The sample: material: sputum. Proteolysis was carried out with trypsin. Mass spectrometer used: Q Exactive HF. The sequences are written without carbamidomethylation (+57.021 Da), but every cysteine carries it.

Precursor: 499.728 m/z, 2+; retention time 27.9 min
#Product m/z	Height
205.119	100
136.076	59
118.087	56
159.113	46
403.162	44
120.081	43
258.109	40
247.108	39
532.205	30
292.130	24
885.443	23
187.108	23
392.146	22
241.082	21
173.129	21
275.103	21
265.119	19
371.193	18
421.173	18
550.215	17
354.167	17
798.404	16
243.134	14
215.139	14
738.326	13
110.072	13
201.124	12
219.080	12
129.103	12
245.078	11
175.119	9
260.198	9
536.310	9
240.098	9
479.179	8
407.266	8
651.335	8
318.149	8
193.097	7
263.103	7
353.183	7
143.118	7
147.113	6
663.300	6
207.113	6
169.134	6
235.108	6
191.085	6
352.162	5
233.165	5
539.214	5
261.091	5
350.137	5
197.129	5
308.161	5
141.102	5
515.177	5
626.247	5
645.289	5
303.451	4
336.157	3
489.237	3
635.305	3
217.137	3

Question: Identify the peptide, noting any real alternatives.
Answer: EYQELMSV (confidence 95%)

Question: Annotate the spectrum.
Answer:
ion	m/z
y1	118.087
imm. Y	136.076
y2-H2O	187.108
y2	205.119
a2	265.119
b2-H2O	275.103
y3-H2O	318.149
y3	336.157
int(QEL-H2O)	353.183
int(QEL)	371.193
b3-H2O	403.162
b3	421.173
b4-H2O	532.205
b4	550.215
a5	635.305
b5-H2O	645.289
b5	663.300

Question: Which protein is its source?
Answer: Keratin, type II cytoskeletal 7 (KRT7, P08729), residues 374 to 381; number of other genes with the same peptide: 1.

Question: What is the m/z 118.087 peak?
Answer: The peak at m/z 118.087 is y1: the last residue (V), charge 1+.

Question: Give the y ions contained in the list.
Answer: y1, y2 and y3.

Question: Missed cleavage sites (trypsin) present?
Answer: It has none.